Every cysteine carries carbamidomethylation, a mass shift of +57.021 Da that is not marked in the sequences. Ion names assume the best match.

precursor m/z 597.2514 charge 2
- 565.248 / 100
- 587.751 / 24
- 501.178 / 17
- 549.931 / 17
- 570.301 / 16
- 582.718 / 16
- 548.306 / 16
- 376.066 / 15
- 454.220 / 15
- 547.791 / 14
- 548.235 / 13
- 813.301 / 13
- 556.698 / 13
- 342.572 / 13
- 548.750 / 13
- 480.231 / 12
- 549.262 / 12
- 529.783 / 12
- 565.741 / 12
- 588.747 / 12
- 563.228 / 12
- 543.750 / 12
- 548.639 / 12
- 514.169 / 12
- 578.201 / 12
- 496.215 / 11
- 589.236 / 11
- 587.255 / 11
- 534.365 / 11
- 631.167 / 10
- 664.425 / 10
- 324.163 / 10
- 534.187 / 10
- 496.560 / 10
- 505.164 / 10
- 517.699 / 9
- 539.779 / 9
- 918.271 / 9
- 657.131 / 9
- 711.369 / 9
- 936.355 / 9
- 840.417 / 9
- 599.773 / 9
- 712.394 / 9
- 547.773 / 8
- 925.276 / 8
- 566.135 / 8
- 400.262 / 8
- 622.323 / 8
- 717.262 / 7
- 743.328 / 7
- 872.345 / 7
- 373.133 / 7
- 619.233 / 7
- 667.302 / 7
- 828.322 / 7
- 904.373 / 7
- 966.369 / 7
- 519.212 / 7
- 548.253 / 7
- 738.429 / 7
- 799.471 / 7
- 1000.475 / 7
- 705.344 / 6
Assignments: y6 (936.355), b3 +KEY(ph) (501.178), b6 +EEI (872.345), precursor-H3PO4++ (548.253), precursor-CH4SO++ (565.248), precursor-NH3++ (588.747)
Best match: KEY(ph)EEIM(ox)R (fairly confident)
Mods: phosphorylation on Y3 and oxidation on M7; Molecular formula: C47H77N12O20PS; Intensity explained: 20%; Cleavages seen: 3 of 7; Protein match: Nucleolar transcription factor 1 (UBTF, P17480); Species: Homo sapiens

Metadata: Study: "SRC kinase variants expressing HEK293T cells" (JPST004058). Biological source: Homo sapiens. Cleaved with trypsin.